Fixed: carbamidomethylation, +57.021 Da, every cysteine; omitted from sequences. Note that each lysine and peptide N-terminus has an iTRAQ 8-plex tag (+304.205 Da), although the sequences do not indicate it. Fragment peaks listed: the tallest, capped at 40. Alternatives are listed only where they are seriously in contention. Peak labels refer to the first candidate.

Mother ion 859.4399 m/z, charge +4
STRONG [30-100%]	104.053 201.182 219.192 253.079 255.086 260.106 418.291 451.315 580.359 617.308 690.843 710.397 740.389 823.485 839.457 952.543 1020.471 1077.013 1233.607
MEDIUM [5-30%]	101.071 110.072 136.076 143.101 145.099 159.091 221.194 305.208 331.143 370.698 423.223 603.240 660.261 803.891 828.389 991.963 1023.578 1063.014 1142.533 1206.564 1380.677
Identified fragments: y1 451.315 | y2 580.359 | y3 740.389 | y3++ 370.698 | y4 839.457 | y5 952.543 | y6 1023.578 | b9 1233.607 | b9++ 617.308 | b10 1380.677 | b10++ 690.843 | b12++ 803.891 | b16++ 991.963 | b17++ 1020.471 | b18++ 1077.013 | b19++ 1142.533 | b20++ 1206.564 | int MQ 260.106 | int MQA 331.143 | int PEGGFD 603.240 | imm Q 101.071 | imm M 104.053
Potential peptides:
1. RAEGGTNQDFPEGGFDGLMQAIVCEK | probable, 90%
Mods: only the fixed ones | Chemical formula: C133[13C]14H232N40[15N]2O48S2 | Monoisotopic mass: 3433.6856 Da | Bond coverage: 13 of 25 | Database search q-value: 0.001 | Observed mass: 3433.730 Da

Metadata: The specimen is from Penaeus vannamei. Digestion enzyme: trypsin. Spectra from Q Exactive HF.